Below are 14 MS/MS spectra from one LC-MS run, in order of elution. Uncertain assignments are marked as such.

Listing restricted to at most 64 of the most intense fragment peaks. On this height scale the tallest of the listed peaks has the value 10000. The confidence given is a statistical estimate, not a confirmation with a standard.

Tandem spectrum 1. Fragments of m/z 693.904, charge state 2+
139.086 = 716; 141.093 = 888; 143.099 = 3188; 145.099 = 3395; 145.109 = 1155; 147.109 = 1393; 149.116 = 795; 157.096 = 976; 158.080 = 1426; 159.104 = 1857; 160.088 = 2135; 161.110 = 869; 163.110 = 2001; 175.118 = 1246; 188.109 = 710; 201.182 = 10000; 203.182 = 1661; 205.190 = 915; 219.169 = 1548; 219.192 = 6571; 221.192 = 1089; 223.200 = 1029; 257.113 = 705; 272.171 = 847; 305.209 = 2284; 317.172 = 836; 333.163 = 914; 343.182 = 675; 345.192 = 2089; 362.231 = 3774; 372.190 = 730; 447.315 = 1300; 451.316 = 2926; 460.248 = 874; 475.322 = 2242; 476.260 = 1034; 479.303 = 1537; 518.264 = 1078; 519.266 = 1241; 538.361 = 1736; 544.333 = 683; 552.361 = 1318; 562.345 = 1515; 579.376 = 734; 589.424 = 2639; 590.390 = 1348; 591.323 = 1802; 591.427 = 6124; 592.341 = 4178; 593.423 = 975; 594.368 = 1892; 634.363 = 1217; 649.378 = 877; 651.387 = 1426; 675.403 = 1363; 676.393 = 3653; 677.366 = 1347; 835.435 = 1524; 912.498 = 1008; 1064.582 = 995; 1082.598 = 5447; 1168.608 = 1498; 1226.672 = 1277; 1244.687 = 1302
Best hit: [iTRAQ8plex]-GLSSGETK[iTRAQ8plex]
Confidence in the match: probable
Elemental formula: C45[13C]14H103N15[15N]2O20
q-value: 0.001
Measured neutral mass: 1385.793 Da
Ions assigned: 305.209 [whole tag], 362.231 [b(1)], 447.315 [a(2)], 451.316 [y(1)], 475.322 [b(2)], 544.333 [b(3)-H2O], 552.361 [y(2)], 562.345 [b(3)], 649.378 [b(4)], 835.435 [b(6)], 912.498 [y(6)]

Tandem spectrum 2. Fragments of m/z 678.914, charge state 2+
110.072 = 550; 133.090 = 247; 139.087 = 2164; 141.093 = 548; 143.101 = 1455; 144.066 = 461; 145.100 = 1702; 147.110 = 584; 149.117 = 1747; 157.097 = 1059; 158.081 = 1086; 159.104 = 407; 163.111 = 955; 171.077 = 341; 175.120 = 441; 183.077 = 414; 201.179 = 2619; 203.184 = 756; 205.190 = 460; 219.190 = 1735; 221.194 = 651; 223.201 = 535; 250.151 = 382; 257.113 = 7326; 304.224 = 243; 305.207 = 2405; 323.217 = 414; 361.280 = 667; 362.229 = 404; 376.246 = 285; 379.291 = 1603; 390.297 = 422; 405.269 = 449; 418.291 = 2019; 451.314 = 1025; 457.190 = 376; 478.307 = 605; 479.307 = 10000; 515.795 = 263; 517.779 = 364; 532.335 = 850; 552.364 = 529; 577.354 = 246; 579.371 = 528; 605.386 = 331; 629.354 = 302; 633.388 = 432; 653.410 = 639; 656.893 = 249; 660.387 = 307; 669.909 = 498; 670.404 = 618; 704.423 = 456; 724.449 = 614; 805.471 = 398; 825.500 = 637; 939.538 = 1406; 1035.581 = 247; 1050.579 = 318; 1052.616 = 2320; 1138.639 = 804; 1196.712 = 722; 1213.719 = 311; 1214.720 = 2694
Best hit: [iTRAQ8plex]-LNTATTK[iTRAQ8plex]
Confidence in the match: probable
Elemental formula: C45[13C]14H105N15[15N]2O18
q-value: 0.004
Measured neutral mass: 1355.813 Da
Ions assigned: 390.297 [a(1)], 418.291 [b(1)], 451.314 [y(1)], 532.335 [b(2)], 552.364 [y(2)], 605.386 [a(3)], 633.388 [b(3)], 653.410 [y(3)], 669.909 [p-H2O^2], 670.404 [p-NH3^2], 704.423 [b(4)], 724.449 [y(4)], 805.471 [b(5)], 825.500 [y(5)], 939.538 [y(6)]

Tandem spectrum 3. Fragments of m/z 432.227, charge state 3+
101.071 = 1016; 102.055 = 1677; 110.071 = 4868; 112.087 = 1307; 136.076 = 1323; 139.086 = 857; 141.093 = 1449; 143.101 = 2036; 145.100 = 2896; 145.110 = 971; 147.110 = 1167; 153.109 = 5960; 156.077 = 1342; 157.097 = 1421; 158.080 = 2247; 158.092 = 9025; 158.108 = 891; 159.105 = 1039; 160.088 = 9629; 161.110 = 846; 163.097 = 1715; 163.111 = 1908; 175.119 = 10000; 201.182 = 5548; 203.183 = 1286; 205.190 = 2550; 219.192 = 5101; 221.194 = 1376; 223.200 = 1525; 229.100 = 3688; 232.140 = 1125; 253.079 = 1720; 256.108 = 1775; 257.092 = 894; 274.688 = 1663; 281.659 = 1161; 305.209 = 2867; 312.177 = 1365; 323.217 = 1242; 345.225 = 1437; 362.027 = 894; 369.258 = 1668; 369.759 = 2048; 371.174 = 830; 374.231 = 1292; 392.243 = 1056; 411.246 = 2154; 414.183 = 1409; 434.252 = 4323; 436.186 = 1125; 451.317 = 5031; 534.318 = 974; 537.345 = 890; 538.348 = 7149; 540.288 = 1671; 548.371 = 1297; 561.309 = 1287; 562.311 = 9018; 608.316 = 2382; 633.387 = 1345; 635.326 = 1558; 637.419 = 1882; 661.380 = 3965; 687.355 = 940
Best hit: [iTRAQ8plex]-STDFEVHR
Confidence in the match: probable
Elemental formula: C49[13C]7H87N16[15N]O18
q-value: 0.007
Measured neutral mass: 1293.659 Da
Ions assigned: 102.055 [immonium E], 110.071 [immonium H], 112.087 [immonium R-NH3], 158.092 [y(1)-NH3], 175.119 [y(1)], 312.177 [y(2)], 392.243 [b(1)], 411.246 [y(3)], 540.288 [y(4)], 608.316 [b(3)], 687.355 [y(5)]

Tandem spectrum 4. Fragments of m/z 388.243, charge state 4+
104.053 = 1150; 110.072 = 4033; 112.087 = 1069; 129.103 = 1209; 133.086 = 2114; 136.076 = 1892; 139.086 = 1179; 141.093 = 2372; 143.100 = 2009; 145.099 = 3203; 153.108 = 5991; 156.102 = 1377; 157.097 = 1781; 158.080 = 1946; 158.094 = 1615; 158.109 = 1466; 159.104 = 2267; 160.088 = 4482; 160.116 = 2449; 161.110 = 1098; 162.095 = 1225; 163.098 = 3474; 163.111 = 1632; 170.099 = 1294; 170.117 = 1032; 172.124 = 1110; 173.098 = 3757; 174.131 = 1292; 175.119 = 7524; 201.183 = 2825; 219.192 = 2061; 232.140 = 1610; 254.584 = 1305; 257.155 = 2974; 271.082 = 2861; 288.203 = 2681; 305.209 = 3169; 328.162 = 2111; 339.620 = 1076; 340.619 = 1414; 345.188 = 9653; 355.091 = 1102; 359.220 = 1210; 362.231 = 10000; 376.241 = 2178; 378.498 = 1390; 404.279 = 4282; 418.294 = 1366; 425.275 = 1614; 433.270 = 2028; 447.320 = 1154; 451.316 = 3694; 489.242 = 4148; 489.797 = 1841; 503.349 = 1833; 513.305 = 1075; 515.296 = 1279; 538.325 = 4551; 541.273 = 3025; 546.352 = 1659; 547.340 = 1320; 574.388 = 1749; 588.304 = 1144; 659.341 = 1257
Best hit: [iTRAQ8plex]-GLPEK[iTRAQ8plex]ELR
Confidence in the match: probable
Elemental formula: C55[13C]14H120N18[15N]2O19
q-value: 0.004
Measured neutral mass: 1548.943 Da
Ions assigned: 112.087 [immonium R-NH3], 158.094 [y(1)-NH3], 175.119 [y(1)], 288.203 [y(2)], 359.220 [y(6)^3], 362.231 [b(1)], 425.275 [y(4)^2], 447.320 [a(2)], 489.797 [y(5)^2], 538.325 [y(6)^2]

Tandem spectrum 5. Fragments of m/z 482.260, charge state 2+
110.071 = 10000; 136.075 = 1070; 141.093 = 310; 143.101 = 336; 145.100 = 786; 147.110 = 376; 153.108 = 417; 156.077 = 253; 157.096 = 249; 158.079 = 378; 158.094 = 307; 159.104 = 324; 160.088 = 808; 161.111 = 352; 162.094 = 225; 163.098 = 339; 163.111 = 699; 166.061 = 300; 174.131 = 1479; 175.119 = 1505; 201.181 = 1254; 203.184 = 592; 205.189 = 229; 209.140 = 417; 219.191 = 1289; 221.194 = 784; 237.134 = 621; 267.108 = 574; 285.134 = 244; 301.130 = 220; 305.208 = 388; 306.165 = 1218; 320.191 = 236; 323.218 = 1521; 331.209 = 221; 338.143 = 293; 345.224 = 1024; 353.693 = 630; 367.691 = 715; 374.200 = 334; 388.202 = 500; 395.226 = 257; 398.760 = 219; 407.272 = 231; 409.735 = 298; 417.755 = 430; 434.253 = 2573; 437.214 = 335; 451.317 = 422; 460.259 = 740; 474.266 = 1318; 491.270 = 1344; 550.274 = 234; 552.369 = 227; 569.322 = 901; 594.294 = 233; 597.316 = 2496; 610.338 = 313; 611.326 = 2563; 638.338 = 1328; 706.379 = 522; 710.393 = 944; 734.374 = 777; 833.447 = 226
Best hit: unassigned
Measured neutral mass: 962.505 Da

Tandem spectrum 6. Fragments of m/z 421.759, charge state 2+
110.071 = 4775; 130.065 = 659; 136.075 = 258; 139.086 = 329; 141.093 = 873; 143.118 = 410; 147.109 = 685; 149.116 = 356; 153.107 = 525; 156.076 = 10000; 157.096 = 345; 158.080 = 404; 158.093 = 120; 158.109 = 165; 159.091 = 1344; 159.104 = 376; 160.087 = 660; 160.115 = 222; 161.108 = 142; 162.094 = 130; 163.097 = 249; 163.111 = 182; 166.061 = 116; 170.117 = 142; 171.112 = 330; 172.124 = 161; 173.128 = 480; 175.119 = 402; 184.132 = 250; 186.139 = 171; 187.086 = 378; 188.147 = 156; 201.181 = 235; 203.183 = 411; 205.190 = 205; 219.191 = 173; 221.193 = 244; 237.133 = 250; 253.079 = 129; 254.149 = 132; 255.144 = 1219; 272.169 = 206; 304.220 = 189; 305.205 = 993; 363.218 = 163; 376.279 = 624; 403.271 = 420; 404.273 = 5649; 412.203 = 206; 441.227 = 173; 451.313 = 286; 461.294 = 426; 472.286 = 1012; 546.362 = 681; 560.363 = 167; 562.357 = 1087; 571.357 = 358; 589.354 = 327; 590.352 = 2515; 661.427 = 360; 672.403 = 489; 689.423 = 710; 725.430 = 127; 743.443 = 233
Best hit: no confident match
Measured neutral mass: 841.503 Da

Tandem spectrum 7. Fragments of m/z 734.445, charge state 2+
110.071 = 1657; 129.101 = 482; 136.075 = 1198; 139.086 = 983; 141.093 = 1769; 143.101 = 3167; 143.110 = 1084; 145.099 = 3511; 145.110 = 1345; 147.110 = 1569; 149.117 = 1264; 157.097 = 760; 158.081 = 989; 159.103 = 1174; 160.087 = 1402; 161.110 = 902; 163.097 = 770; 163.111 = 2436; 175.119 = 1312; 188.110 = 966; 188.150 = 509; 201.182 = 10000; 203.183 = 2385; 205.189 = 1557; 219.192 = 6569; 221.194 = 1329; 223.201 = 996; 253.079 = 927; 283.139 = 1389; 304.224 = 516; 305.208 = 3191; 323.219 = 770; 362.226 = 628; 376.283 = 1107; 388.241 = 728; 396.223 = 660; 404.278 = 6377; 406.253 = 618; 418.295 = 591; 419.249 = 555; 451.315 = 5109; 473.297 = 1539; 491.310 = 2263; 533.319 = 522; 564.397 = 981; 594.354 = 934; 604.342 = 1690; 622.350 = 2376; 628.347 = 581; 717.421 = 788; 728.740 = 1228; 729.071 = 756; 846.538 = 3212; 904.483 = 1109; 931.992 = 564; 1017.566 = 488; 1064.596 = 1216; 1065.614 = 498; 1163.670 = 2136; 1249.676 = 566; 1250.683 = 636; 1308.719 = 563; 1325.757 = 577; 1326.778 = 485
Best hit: [iTRAQ8plex]-VSMPGQIK[iTRAQ8plex]
Confidence in the match: uncertain
Measured neutral mass: 1466.875 Da
Ions assigned: 283.139 [PGQ internal], 376.283 [a(1)], 396.223 [PGQI internal], 404.278 [b(1)], 451.315 [y(1)], 473.297 [b(2)-H2O], 491.310 [b(2)], 564.397 [y(2)], 594.354 [a(3)], 604.342 [b(3)-H2O], 622.350 [b(3)], 846.538 [y(5)], 904.483 [b(6)], 1017.566 [b(7)], 1064.596 [y(7)]

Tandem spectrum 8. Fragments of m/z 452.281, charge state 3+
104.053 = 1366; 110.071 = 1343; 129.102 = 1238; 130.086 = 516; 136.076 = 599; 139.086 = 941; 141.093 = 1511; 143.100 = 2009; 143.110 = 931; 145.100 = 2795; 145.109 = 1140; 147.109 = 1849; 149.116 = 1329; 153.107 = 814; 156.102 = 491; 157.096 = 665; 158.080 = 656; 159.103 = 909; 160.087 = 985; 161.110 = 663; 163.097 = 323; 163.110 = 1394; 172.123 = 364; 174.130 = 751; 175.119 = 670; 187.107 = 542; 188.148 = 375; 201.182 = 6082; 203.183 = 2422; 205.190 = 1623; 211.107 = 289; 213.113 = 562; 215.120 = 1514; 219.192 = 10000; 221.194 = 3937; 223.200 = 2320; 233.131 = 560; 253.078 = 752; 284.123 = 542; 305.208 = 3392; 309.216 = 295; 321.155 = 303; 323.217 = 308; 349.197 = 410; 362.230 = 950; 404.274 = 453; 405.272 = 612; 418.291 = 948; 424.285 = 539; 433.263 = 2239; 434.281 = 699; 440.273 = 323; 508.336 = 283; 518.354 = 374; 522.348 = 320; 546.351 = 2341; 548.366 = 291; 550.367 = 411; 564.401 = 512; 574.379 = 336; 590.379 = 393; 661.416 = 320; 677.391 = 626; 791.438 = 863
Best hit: [iTRAQ8plex]-GALMNIK[iTRAQ8plex]
Confidence in the match: uncertain
Measured neutral mass: 1353.821 Da
Ions assigned: 104.053 [immonium M], 305.208 [whole tag], 362.230 [b(1)], 405.272 [a(2)], 433.263 [b(2)], 434.281 [y(1)-NH3], 518.354 [a(3)], 546.351 [b(3)], 564.401 [y(2)], 661.416 [y(3)-NH3], 677.391 [b(4)], 791.438 [b(5)]

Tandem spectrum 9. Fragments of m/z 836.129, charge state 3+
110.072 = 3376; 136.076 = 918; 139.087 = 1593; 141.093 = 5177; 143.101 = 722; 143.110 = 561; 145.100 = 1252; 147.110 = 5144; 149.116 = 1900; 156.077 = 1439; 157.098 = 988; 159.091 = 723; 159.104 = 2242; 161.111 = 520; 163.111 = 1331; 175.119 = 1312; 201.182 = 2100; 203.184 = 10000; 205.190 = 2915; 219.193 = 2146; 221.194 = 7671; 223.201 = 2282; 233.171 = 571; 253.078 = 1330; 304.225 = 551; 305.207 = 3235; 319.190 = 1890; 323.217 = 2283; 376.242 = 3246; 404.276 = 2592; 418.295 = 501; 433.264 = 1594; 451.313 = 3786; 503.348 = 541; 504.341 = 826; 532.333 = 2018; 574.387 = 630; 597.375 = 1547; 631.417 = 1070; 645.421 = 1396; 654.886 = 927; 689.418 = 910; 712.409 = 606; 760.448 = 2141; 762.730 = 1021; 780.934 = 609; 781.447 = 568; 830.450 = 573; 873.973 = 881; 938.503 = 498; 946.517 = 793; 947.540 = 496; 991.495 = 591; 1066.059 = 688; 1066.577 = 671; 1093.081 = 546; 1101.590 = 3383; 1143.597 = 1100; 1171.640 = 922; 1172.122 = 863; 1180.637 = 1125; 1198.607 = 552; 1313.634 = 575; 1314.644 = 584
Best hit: [iTRAQ8plex]-GAQK[iTRAQ8plex]SLDPYTQEEK[iTRAQ8plex]
Confidence in the match: uncertain
Measured neutral mass: 2505.365 Da
Ions assigned: 136.076 [immonium Y], 433.264 [b(2)], 451.313 [y(1)], 597.375 [b(6)^2], 654.886 [b(7)^2], 830.450 [p-NH3^3], 938.503 [y(5)], 1101.590 [y(6)], 1180.637 [y(7)-H2O], 1198.607 [y(7)], 1313.634 [y(8)], 1314.644 [y(8) M+1]

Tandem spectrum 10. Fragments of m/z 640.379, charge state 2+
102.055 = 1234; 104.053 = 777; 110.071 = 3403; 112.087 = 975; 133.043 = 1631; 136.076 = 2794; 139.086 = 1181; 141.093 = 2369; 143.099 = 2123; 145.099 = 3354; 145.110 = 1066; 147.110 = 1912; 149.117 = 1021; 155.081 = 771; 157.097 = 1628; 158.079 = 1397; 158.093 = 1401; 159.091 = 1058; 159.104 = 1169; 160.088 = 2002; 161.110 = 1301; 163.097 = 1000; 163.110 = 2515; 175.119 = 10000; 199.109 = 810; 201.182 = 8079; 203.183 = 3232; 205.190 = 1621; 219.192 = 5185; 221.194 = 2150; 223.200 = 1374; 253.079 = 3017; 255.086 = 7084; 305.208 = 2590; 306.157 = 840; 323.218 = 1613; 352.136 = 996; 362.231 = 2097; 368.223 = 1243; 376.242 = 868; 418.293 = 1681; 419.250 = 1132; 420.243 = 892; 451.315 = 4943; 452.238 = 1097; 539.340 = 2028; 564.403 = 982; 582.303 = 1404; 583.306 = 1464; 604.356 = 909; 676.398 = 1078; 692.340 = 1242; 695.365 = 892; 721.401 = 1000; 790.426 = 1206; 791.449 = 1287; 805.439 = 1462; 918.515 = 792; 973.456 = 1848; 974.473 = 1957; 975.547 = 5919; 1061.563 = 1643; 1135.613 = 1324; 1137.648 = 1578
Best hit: [iTRAQ8plex]-GIETLSSLR
Confidence in the match: favoured
Measured neutral mass: 1278.743 Da
Ions assigned: 102.055 [immonium E], 112.087 [immonium R-NH3], 158.093 [y(1)-NH3], 175.119 [y(1)], 305.208 [whole tag], 362.231 [b(1)], 604.356 [b(3)], 676.398 [y(6)], 805.439 [y(7)], 918.515 [y(8)]

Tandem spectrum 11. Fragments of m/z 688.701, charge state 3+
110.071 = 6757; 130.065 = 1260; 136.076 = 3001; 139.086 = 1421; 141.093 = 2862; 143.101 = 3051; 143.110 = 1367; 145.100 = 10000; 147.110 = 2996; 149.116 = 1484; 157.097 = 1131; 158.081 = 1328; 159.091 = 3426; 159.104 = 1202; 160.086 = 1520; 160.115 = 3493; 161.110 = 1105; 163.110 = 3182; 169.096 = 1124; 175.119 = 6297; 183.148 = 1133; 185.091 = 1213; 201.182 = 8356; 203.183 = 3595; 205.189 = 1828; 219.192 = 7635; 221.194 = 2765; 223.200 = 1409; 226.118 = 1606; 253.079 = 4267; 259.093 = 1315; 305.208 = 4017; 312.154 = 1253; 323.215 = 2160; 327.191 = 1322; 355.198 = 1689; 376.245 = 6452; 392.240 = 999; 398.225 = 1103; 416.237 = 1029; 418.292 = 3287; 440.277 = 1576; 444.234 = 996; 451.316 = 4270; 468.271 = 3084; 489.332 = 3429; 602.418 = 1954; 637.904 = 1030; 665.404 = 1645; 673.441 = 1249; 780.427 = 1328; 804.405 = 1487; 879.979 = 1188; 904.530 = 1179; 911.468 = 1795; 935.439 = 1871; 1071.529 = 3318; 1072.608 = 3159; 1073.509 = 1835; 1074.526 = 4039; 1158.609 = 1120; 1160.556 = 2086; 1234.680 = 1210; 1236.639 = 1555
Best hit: [iTRAQ8plex]-AIITSNPQMQQLMER
Confidence in the match: favoured
Measured neutral mass: 2063.081 Da
Ions assigned: 175.119 [y(1)], 376.245 [b(1)], 489.332 [b(2)], 602.418 [b(3)], 804.405 [y(6)], 904.530 [b(6)], 935.439 [y(7)], 1160.556 [y(9)]

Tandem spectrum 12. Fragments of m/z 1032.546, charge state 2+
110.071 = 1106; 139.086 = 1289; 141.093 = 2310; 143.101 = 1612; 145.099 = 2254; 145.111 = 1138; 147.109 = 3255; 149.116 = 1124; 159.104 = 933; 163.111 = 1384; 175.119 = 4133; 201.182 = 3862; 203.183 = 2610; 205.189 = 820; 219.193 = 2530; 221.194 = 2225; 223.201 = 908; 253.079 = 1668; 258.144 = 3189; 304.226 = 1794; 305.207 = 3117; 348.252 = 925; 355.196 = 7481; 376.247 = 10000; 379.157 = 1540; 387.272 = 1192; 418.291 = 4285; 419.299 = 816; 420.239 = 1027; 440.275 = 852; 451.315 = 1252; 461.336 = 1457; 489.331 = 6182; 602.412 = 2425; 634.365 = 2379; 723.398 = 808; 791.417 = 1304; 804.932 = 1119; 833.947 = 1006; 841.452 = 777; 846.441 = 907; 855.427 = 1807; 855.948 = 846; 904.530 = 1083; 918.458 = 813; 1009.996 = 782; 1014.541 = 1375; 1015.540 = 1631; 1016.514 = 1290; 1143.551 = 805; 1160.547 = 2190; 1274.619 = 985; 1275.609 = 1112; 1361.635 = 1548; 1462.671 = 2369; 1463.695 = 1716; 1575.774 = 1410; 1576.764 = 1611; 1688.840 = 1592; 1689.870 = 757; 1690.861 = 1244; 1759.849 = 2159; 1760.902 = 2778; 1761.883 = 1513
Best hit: [iTRAQ8plex]-AIITSNPQMQQLMER
Confidence in the match: probable
Elemental formula: C80[13C]7H150N25[15N]O27S2
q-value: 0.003
Measured neutral mass: 2063.077 Da
Ions assigned: 175.119 [y(1)], 348.252 [a(1)], 376.247 [b(1)], 461.336 [a(2)], 489.331 [b(2)], 602.412 [b(3)], 904.530 [b(6)], 1143.551 [y(9)-NH3], 1160.547 [y(9)], 1274.619 [y(10)], 1361.635 [y(11)], 1462.671 [y(12)], 1575.774 [y(13)], 1576.764 [y(13) M+1], 1688.840 [y(14)], 1760.902 [b(13)]

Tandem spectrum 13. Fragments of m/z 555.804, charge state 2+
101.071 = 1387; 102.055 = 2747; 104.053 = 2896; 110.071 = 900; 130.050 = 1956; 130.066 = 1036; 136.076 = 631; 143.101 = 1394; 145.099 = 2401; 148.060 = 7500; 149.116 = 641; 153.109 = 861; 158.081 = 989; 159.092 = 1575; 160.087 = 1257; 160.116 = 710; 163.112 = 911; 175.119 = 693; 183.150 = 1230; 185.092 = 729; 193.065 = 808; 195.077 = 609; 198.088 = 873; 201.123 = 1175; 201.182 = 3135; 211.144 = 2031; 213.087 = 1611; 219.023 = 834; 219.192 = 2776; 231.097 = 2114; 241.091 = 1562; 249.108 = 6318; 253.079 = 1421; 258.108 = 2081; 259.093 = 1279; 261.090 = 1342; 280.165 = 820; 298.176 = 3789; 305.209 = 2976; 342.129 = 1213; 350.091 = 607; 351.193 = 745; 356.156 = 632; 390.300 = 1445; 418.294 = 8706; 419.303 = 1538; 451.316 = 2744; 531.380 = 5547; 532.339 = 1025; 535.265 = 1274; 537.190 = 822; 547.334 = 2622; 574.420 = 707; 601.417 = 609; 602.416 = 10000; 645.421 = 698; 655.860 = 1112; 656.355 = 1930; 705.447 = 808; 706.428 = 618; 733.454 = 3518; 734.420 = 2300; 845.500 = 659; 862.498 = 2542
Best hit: [iTRAQ8plex]-ILAMETE
Confidence in the match: favoured
Measured neutral mass: 1109.593 Da
Ions assigned: 102.055 [immonium E], 104.053 [immonium M], 130.050 [y(1)-H2O], 148.060 [y(1)], 231.097 [y(2)-H2O], 249.108 [y(2)], 261.090 [ME internal], 305.209 [whole tag], 390.300 [a(1)], 418.294 [b(1)], 531.380 [b(2)], 574.420 [a(3)], 602.416 [b(3)], 733.454 [b(4)], 862.498 [b(5)]

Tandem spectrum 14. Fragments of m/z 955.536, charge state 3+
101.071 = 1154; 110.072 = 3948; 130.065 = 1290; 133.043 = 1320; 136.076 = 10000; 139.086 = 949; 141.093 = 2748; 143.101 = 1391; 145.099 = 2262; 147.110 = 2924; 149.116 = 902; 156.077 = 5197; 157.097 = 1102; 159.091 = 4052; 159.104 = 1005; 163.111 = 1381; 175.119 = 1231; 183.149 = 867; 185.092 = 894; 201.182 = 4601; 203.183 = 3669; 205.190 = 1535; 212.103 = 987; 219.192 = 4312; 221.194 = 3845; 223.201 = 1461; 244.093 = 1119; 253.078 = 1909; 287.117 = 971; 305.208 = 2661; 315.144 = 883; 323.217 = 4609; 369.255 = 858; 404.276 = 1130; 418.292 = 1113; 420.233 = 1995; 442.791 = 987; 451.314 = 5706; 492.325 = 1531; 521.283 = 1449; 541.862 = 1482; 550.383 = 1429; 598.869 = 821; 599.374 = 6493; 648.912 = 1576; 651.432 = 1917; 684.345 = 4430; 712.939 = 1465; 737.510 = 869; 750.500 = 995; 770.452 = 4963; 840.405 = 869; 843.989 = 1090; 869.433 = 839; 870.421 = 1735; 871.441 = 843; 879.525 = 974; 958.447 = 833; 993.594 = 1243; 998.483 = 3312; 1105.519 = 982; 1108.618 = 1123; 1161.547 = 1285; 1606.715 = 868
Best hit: [iTRAQ8plex]-K[iTRAQ8plex]FVVDVQDFANGGEVTVK[iTRAQ8plex]
Confidence in the match: probable
Elemental formula: C109[13C]21H210N31[15N]3O37
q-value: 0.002
Measured neutral mass: 2863.586 Da
Ions assigned: 101.071 [immonium Q], 244.093 [GGE internal], 369.255 [b(1)^2], 442.791 [b(2)^2], 451.314 [y(1)], 492.325 [b(3)^2], 541.862 [b(4)^2], 550.383 [y(2)], 599.374 [b(5)^2], 648.912 [b(6)^2], 651.432 [y(3)], 712.939 [b(7)^2], 737.510 [b(1)], 750.500 [y(4)], 770.452 [b(8)^2], 843.989 [b(9)^2], 993.594 [y(7)]

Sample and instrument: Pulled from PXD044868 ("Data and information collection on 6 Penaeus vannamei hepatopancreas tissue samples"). organism=Penaeus vannamei. Sample conditions: material: hepatopancreas; treatment: white spot syndrome virus infection; time: 12 h post infection. The digesting enzyme was trypsin. For these measurements the instrument was Q Exactive HF.